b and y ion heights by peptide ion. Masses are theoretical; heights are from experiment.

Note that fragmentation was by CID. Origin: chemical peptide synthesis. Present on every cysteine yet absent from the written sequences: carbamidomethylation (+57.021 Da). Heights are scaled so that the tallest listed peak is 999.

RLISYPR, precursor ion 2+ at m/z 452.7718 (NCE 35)
175.119 206 y1
235.658 5 b4^2
270.192 32 b2
272.172 116 y2
317.190 1 b5^2
318.179 1 y5^2
365.716 9 b6^2
383.277 78 b3
435.235 181 y3
470.309 125 b4
522.267 222 y4
633.372 999 b5
635.351 525 y5
730.425 193 b6
748.435 740 y6

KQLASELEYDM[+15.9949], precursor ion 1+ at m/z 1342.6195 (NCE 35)
441.282 25 b4
444.144 17 y3
528.314 22 b5
573.186 8 y4
657.357 102 b6
686.270 18 y5
770.441 182 b7
815.313 7 y6
899.483 415 b8
902.345 32 y7
973.382 29 y8
1062.547 492 b9
1086.466 42 y9
1177.573 999 b10
1214.525 64 y10

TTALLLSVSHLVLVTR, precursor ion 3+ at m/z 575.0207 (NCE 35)
175.119 24 y1
188.121 2 y3^2
203.103 34 b2
274.140 47 b3
276.167 6 y2
294.197 8 y5^2
375.235 29 y3
387.224 32 b4
419.269 100 y7^2
462.785 148 y8^2
488.319 123 y4
500.308 91 b5
512.295 348 b10^2
512.319 348 y9^2
555.835 576 y10^2
587.388 45 y5
612.377 428 y11^2
613.392 134 b6
618.372 93 b12^2
668.919 371 y12^2
674.914 25 b13^2
700.424 108 b7
700.472 108 y6
724.448 14 b14^2
725.461 251 y13^2
760.980 999 y14^2
774.972 5 b15^2
799.492 36 b8
811.504 51 y15^2
837.531 12 y7
886.524 25 b9
924.562 10 y8
1023.583 7 b10
1023.631 7 y9
1110.663 7 y10
1136.667 3 b11
1235.736 2 b12
1336.831 1 y12
1348.820 1 b13

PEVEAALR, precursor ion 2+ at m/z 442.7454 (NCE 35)
175.119 25 y1
227.103 453 b2
280.164 4 y5^2
288.203 28 y2
326.171 175 b3
329.698 6 y6^2
359.240 78 y3
394.219 1 y7^2
430.277 203 y4
455.214 46 b4
526.251 32 b5
559.320 400 y5
597.288 23 b6
658.388 999 y6
710.372 16 b7
787.431 161 y7

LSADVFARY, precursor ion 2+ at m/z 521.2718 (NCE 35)
182.081 109 y1
201.123 167 b2
272.160 17 b3
278.648 1 y4^2
328.182 17 y5^2
338.182 161 y2
385.695 1 y6^2
387.187 183 b4
409.219 284 y3
430.735 373 b8^2
464.730 18 y8^2
486.256 391 b5
556.288 999 y4
633.324 104 b6
655.356 245 y5
704.361 46 b7
770.383 259 y6
841.420 545 y7
860.462 303 b8
928.452 118 y8

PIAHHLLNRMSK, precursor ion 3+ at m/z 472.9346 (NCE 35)
147.113 15 y1
183.096 107 y3^2
210.124 2 b4^2
211.144 51 b2
234.145 9 y2
261.147 4 y4^2
278.653 52 b5^2
282.181 15 b3
318.168 7 y5^2
335.195 84 b6^2
365.185 11 y3
374.710 18 y6^2
391.737 42 b7^2
419.240 43 b4
431.252 72 y7^2
448.759 28 b8^2
499.782 115 y8^2
521.286 14 y4
526.809 14 b9^2
556.299 47 b5
568.311 117 y9^2
592.329 31 b10^2
603.830 999 y10^2
635.329 105 y5
635.846 105 b11^2
660.372 323 y11^2
669.383 13 b6
748.413 97 y6
782.467 5 b7
861.497 25 y7
896.510 1 b8
998.556 23 y8

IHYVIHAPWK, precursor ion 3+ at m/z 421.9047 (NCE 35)
126.079 2 b2^2
147.113 65 y1
167.100 9 y2^2
207.610 26 b3^2
215.626 19 y3^2
251.145 767 y4^2
251.150 767 b2
257.145 10 b4^2
313.687 3 b5^2
319.674 299 y5^2
333.192 64 y2
376.216 203 y6^2
382.216 695 b6^2
414.214 73 b3
417.735 1 b7^2
425.750 18 y7^2
430.245 360 y3
466.261 26 b8^2
501.282 574 y4
513.282 217 b4
559.301 259 b9^2
575.811 999 y9^2
626.366 256 b5
638.341 191 y5
751.425 186 y6
763.425 19 b6
834.462 50 b7
850.493 40 y7
931.515 5 b8
1013.557 13 y8